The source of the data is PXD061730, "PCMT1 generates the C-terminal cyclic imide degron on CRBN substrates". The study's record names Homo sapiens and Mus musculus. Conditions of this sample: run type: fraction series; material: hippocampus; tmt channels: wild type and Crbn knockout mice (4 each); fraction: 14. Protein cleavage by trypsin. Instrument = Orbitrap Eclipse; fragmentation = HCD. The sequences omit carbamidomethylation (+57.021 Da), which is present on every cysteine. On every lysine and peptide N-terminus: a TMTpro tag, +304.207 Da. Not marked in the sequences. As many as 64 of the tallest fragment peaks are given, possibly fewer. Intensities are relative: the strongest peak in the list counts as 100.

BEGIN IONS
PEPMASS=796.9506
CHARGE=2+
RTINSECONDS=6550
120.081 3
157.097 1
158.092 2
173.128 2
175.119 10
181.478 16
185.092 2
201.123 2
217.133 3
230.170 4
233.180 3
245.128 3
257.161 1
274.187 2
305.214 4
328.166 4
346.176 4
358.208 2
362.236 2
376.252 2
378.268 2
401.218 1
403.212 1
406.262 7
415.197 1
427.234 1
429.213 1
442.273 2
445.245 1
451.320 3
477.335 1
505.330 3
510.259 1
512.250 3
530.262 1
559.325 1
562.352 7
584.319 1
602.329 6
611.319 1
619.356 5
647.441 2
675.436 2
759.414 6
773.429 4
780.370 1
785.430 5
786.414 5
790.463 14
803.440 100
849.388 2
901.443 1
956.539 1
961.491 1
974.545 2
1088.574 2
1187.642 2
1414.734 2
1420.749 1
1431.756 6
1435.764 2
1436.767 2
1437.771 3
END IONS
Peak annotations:
* 803.44 = y7
* 790.46 = b5
* 175.12 = y1
* 406.26 = b1
* 562.35 = b3
* 602.33 = y5-NH3
* 785.43 = y7-H2O
* 786.41 = y7-NH3
* 619.36 = y5
* 328.17 = internal PFT-H2O
* 305.21 = whole tag
* 346.18 = internal PFT
* 217.13 = internal PF-CO
* 505.33 = b2
* 245.13 = internal PF
* 120.08 = imm F
* 158.09 = y1-NH3
* 675.44 = b4
* 378.27 = a1
* 974.55 = b7
* 1187.64 = y11
* 173.13 = internal TV-CO
* 185.09 = internal PS
* 201.12 = internal TV
* 358.21 = y3-NH3
* 274.19 = y2
* 647.44 = a4
* 1088.57 = y10
* 429.21 = internal PSPF
* 257.16 = y2-NH3
* 956.54 = b7-H2O
* 445.25 = internal PFTV
* 901.44 = y8-NH3
* 530.26 = internal PSPFT
* 157.10 = internal VG
* 477.34 = a2
Sequence: TVGIDPSPFTVR
Confidence in the match: 99%
Mods: only the fixed ones
Monoisotopic mass: 1591.8894 Da
Matched intensity: 75%
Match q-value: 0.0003
Observed mass: 1591.887 Da